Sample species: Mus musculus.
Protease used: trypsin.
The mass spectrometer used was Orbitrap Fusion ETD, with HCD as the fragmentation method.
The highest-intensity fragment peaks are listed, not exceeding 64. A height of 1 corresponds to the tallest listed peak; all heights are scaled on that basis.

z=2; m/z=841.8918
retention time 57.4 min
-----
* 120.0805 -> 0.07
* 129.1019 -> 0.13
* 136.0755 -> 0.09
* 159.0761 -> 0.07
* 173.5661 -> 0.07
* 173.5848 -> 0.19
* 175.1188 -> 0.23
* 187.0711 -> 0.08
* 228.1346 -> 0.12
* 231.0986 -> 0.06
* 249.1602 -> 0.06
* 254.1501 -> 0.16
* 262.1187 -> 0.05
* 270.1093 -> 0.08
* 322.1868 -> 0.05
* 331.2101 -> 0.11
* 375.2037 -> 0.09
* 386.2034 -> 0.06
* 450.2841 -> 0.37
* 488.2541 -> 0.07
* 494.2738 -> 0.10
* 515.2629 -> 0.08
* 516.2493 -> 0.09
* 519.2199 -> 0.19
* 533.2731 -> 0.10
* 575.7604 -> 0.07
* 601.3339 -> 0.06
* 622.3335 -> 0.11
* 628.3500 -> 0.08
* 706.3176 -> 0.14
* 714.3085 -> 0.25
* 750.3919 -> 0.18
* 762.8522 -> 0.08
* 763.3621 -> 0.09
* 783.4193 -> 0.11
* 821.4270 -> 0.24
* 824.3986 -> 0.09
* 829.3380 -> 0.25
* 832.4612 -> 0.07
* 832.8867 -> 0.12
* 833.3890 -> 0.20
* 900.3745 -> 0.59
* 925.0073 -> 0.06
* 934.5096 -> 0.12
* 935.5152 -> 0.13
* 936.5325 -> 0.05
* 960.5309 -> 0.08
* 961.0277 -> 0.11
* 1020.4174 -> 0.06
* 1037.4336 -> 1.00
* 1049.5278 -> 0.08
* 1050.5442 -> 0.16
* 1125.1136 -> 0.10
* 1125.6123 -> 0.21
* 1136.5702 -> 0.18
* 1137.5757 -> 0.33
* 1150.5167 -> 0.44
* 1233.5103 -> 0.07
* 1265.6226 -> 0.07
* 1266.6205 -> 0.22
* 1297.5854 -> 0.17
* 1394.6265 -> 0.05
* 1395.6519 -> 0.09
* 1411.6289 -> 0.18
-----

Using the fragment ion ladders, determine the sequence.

For precursor m/z 841.8918 and charge 2+: neutral mass 1681.769 Da.

y-ion series, C-terminus onward, starting at 19.018 (water plus a proton):
y1 175.1188: +156.1010 = R
y2 322.1868: +147.0680 = F
y3 450.2841: +128.0973 = K
y5 714.3085: +264.0244 = a gap that could be C(+45.99) + D
y6 829.3380: +115.0295 = D
y7 900.3745: +71.0365 = A
y8 1037.4336: +137.0591 = H
y9 1150.5167: +113.0831 = L/I
y10 1297.5854: +147.0687 = F
y11 1411.6289: +114.0435 = N
How far from the last y ion to MH+? 271.15 = a gap that could be D + R

b series, N-terminal end first, starting from the mass of a proton (1.007):
b2 159.0761: +158.0688 = a gap that could be A + S, or G + T
b4 386.2034: +227.1273 = a gap that could be A + R, or L/I + N, or Q + V
b5 533.2731: +147.0697 = F
b7 783.4193: +250.1462 = a gap that could be H + L/I
b? 1233.5103: +450.0910 = an unassigned stretch
Going from the last b ion to the whole peptide (MH+ minus water): 431.26 = an unassigned stretch

Given the precursor mass, the b ion at 159.0761 and the y ion at 1411.6289 break bonds that are 113.08 apart: L/I

Combined: [158.0688 Da]LNFLHAD[264.0244 Da]KFR. These steps give only the mass of each gap. Each L may be isoleucine.

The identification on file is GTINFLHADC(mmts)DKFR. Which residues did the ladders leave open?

- GT: calculated 158.069, observed 158.0688
- C(mmts)D: calculated 264.024, observed 264.0244
The whole peptide comes to 1681.770 Da, against 1681.769 measured.

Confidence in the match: high
Ion assignments: 175.1188 (y(1)), 322.1868 (y(2)), 450.2841 (y(3)), 714.3085 (y(5)), 829.3380 (y(6)), 900.3745 (y(7)), 1037.4336 (y(8)), 519.2199 (y(8) 2+), 1150.5167 (y(9)), 575.7604 (y(9) 2+), 1297.5854 (y(10)), 1411.6289 (y(11)), 706.3176 (y(11) 2+), 762.8522 (y(12) 2+), 159.0761 (b(2)), 386.2034 (b(4)), 533.2731 (b(5)), 783.4193 (b(7)), 1233.5103 (b(11)), 1020.4174 (y(8)-NH3), 254.1501 (b(3)-H2O), 515.2629 (b(5)-H2O), 516.2493 (b(5)-NH3), 628.3500 (b(6)-H2O), 832.8867 (p-H2O 2+), 833.3890 (p-NH3 2+), 187.0711 (internal-AD), 228.1346 (internal-IN), 262.1187 (internal-NF), 375.2037 (internal-INF), 120.0805 (immonium F)